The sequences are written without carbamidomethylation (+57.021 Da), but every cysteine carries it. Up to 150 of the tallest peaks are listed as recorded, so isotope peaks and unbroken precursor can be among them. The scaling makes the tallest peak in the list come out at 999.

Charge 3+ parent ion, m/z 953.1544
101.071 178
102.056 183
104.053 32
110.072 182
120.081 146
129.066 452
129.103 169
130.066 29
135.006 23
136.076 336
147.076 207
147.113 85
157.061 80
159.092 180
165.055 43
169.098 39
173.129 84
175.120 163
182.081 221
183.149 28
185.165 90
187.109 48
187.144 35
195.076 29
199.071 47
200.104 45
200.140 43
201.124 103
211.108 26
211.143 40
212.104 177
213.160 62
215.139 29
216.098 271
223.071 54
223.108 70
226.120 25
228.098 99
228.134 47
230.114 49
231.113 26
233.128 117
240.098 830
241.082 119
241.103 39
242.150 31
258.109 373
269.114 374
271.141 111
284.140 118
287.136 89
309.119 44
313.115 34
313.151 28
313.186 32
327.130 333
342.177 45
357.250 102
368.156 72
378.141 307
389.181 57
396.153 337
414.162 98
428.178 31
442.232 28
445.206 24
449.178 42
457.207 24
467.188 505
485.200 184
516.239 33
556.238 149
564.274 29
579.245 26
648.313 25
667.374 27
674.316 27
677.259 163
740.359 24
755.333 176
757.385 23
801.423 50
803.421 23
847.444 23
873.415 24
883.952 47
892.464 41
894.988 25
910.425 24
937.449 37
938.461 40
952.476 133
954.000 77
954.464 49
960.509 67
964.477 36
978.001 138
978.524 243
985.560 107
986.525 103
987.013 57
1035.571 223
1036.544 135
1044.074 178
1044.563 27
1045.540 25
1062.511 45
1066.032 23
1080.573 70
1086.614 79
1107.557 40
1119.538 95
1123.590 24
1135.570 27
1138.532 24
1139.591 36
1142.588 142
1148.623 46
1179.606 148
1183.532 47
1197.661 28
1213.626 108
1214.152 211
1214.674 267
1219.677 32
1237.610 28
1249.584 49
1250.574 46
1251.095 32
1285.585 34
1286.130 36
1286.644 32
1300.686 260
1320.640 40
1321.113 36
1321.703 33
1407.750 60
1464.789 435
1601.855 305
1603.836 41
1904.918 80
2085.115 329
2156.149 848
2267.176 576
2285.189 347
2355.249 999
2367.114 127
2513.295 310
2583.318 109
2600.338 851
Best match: EQSSAAQAIQELHGSTALGPRPLFVSY
Posterior probability: 99%
Alternatives: none
Modified residues: none | Chemical formula: C126H197N35O41 | Precursor error: +0.3 ppm | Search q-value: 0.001 | Precursor neutral mass: 2856.441 Da | Cleavage: one end was not made by the enzyme
Peaks accounted for: 182.08: y1 | 269.11: y2 | 978.52: y8 | 1035.57: y9 | 1219.68: y11 | 1407.75: y13 | 1464.79: y14 | 1601.86: y15 | 801.42: y15 2+ | 986.53: y18 2+ | 2085.12: y19 | 2156.15: y20 | 1142.59: y21 2+ | 2355.25: y22 | 1213.63: y23 2+ | 2513.30: y24 | 2600.34: y25 | 1300.69: y25 2+ | 258.11: b2 | 978.00: y18-NH3 2+ | 2267.18: y21-NH3 | 2583.32: y25-NH3 | 240.10: b2-H2O | 241.08: b2-NH3 | 327.13: b3-H2O | 414.16: b4-H2O | 485.20: b5-H2O | 556.24: b6-H2O | 755.33: b8-H2O | 102.06: a1 | 230.11: a2 | 169.10: int. VS-H2O | 183.15: int. PL-CO | 187.11: int. VS | 200.10: int. AQ | 211.14: int. PL | 216.10: int. QS | 242.15: int. IQ | 271.14: int. AAQ | 313.19: int. QAI | 342.18: int. AAQA | 442.23: int. AIQE | 101.07: immonium Q | 110.07: immonium H | 120.08: immonium F | 136.08: immonium Y | 241.10: b2-H2O iso1

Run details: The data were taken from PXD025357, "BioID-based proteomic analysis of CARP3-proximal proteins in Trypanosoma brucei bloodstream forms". Sampled organism(s): Trypanosoma brucei. The sample: material: cells; time: bloodstream form. Cleaved with trypsin. Data were collected on Q Exactive. These are deconvoluted peaks, so an ion of higher charge, the precursor included, can appear at its 1+ m/z.